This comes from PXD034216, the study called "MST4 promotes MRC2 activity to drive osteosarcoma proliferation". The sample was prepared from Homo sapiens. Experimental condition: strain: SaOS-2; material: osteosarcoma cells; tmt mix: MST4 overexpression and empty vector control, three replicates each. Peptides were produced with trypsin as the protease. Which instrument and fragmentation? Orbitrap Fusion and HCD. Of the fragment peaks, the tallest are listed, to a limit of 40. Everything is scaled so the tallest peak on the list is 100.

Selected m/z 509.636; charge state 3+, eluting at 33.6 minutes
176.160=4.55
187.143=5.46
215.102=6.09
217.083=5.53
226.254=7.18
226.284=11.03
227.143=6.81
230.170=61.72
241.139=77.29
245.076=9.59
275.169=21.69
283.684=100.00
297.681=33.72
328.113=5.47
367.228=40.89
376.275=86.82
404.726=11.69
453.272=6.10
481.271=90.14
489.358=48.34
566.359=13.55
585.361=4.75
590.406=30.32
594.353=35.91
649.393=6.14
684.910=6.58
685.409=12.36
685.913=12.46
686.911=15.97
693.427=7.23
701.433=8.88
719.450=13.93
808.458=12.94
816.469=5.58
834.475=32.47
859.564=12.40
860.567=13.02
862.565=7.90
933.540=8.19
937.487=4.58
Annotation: 376.275: y1 +K(tmt); 489.358: y2 +L; 590.406: y3 +T; 719.450: y4 +E; 834.475: y5 +D; 933.540: y6 +V; 367.228: b1 +(tmt)-H; 481.271: b2 +N; 241.139: b2^2+; 594.353: b3 +I; 297.681: b3^2+; 693.427: b4 +V; 404.726: b5^2+ +D; 937.487: b6 +E; 701.433: y4-H2O; 816.469: y5-H2O; 453.272: a2; 566.359: a3; 215.102: int VD; 217.083: int DE-CO; 245.076: int DE; 230.170: cleaved tag
Peptide: (tmt)-HNIVDETLK(tmt)
Conf.: firm, 99%
Mods: a TMT 6/10/11-plex tag on the N-terminus and a TMT 6/10/11-plex tag on K9; Calculated monoisotopic mass: 1525.8870 Da; Explained intensity: 71%; Taxon: Homo sapiens; Observed mass: 1525.886 Da; Order taken from the database: none